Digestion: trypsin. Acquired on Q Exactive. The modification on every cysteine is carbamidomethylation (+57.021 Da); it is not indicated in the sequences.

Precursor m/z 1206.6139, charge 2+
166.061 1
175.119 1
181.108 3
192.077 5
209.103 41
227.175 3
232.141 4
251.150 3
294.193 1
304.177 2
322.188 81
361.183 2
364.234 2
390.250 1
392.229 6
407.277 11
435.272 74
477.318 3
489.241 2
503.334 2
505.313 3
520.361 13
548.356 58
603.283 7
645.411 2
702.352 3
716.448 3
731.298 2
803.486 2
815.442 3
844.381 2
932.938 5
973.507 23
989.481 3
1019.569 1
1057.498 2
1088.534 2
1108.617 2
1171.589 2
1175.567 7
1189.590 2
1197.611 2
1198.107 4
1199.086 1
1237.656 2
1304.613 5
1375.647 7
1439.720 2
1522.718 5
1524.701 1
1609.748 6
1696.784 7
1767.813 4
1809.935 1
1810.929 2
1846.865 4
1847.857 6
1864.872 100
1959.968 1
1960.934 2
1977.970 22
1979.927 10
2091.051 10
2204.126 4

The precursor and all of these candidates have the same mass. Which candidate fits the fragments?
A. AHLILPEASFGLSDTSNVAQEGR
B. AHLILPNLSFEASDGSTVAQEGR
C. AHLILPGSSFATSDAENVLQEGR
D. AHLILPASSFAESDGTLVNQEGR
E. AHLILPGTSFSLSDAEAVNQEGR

D, i.e. AHLILPASSFAESDGTLVNQEGR. Matches among the b and y ions: 16 for A, 16 for B, 18 for C, 33 for D and 28 for E.

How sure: secure
Fragment annotation:
175.119 y1
181.108 a2
209.103 b2
227.175 int. LI
232.141 y2
251.150 int. HL
294.193 a3
304.177 b3-H2O
322.188 b3
361.183 y3
364.234 int. HLI
407.277 a4
435.272 b4
477.318 int. HLIL
489.241 y4
520.361 a5
548.356 b5
603.283 y5
645.411 b6
702.352 y6
716.448 b7
803.486 b8
815.442 y7
932.938 y18++
973.507 y9
989.481 y19++
1019.569 b10-H2O
1088.534 y10
1108.617 b11
1175.567 y11
1197.611 precursor-H2O++
1198.107 precursor-NH3++
1237.656 b12
1304.613 y12
1375.647 y13
1439.720 b14
1522.718 y14
1609.748 y15
1696.784 y16
1767.813 y17
1809.935 b18
1810.929 b18 isotope
1846.865 y18-H2O
1847.857 y18-NH3
1864.872 y18
1960.934 y19-NH3
1977.970 y19
2091.051 y20
2204.126 y21